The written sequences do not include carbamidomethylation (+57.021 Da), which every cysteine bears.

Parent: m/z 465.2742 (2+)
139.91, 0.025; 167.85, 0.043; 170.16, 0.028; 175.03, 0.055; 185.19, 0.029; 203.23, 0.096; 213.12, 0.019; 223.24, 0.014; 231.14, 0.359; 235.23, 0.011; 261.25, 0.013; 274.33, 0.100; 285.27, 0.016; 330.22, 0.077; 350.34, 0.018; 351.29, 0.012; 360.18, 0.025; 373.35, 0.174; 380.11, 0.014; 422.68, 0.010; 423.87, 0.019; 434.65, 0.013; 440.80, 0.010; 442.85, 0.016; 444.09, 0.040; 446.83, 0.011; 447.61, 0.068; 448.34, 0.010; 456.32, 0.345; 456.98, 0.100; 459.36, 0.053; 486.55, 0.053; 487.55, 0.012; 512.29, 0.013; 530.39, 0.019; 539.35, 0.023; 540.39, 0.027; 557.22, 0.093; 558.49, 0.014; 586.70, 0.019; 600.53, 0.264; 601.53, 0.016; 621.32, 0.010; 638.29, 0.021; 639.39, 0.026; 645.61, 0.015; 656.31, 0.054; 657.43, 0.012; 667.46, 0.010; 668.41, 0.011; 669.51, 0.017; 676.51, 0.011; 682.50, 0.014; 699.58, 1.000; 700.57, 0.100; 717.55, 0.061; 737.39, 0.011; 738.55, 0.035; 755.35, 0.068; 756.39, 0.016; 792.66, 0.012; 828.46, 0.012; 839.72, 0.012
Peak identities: y1+ +R (175.03), y2+ +V (274.33), y3+ +V (373.35), y4+ +L (486.55), y5+ +N (600.53), y6+ +V (699.58), b2+ +TE (231.14), b3+ +V (330.22), b4+ +N (444.09), b5+ +L (557.22), b6+ +V (656.31), b7+ +V (755.35), b5-H2O+ (539.35), b5-NH3+ (540.39), b6-H2O+ (638.29), b6-NH3+ (639.39), b7-NH3+ (738.55), a2+ (203.23), p-H2O++ (456.32), y4+ iso1 (487.55), y5+ iso1 (601.53), b6+ iso1 (657.43), y6+ iso1 (700.57), b7+ iso1 (756.39)
ID: TEVNLVVR
Estimated confidence: almost certain
Mods: none; Monoisotopic mass: 928.5342 Da; Error: -0.4 ppm; Bonds covered: 6 of 7; Order not fixed by the main ion series: T1-E2

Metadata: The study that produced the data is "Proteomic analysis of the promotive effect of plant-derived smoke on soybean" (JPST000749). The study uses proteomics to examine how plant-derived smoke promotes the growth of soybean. Conditions of this sample: organism: Glycine max (soybean). Cleavage enzyme: trypsin. These spectra were measured on LTQ Orbitrap. Fragment tolerance: 0.5 m/z.